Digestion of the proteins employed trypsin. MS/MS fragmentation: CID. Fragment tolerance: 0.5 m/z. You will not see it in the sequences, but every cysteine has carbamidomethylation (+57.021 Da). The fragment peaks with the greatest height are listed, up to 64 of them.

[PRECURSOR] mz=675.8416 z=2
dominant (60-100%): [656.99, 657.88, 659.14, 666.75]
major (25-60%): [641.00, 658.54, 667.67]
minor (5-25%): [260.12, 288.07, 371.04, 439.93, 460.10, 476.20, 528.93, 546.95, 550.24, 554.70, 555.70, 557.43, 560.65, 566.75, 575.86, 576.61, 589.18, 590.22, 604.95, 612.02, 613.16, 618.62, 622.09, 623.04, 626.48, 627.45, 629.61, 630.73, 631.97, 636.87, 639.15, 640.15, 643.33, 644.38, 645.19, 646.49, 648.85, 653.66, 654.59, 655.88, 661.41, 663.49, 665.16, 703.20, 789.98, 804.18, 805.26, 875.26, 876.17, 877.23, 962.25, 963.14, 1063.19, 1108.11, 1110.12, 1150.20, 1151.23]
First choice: AESTSATNETVLK
Reliability: confident, 99%
Modified residues: none | Calculated mass: 1349.6674 Da | Matched intensity: 28% | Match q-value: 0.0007 | Observed mass: 1349.669 Da | Cleavage: one end was not made by the enzyme
Identified fragments:
260.12,y2
288.07,b3
371.04,b4-H2O
460.10,y4
528.93,b6-H2O
546.95,b6
575.86,y11²⁺
589.18,y5
640.15,y12²⁺
666.75,precursor-H2O²⁺
703.20,y6
804.18,y7
805.26,y7 M+1
875.26,y8
876.17,y8 M+1
962.25,y9
963.14,y9 M+1